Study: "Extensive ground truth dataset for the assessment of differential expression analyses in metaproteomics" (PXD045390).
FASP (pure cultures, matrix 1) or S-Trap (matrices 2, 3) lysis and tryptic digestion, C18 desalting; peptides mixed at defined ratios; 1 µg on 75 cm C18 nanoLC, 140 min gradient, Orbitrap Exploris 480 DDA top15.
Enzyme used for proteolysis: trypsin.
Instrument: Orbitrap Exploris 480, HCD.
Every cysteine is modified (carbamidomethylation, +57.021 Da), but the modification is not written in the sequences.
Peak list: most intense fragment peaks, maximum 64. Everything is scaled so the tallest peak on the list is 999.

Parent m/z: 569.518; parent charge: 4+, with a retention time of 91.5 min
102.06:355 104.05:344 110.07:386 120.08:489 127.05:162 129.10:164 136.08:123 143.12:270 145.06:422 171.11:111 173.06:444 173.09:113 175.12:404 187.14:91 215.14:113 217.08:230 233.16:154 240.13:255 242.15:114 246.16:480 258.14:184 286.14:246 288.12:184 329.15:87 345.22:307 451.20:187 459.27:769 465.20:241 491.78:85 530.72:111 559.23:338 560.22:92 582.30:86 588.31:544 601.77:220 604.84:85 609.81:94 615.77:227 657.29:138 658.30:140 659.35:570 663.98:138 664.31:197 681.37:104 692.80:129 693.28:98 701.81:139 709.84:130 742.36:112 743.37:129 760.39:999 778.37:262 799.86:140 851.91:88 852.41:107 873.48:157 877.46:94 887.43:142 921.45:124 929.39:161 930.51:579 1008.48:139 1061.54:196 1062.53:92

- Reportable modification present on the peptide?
  No, none.

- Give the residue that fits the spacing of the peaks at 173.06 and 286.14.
  The step is 113.08; leucine or isoleucine (L/I) has residue mass 113.08 and matches it.

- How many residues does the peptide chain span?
  Residues: 21.

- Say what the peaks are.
    175.12 y1 +R
  246.16 y2 +A
  345.22 y3 +V
  459.27 y4 +N
  588.31 y5 +E
  659.35 y6 +A
  760.39 y7 +T
  873.48 y8 +I
  930.51 y9 +G
  1061.54 y10 +M
  709.84 y13++ +GYH
  778.37 y14++ +H
  851.91 y15++ +F
  887.43 y16++ +A
  663.98 y18+++ +TD
  173.06 b2 +DG
  286.14 b3 +L
  743.37 y7-NH3
  692.80 b13-H2O++
  799.86 b15-H2O++
  145.06 a2
  258.14 a3
  143.12 internal-GL-CO
  171.11 internal-GL
  173.09 internal-TA
  187.14 internal-LT-CO
  215.14 internal-LT
  217.08 internal-TD
  288.12 internal-TDA
  102.06 immonium E
  104.05 immonium M
  110.07 immonium H
  120.08 immonium F
  136.08 immonium Y
  664.31 y18+++ isotope
  852.41 y15++ isotope

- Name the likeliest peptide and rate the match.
  DGLTDAFHGYHMGITAENVAR
Estimated confidence: 99%
Other candidates: -

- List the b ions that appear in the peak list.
  b2 and b3.

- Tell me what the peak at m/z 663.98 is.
  mz=663.98; ion=y18+++; description=the last 18 residues (TDAFHGYHMGITAENVAR), charge 3+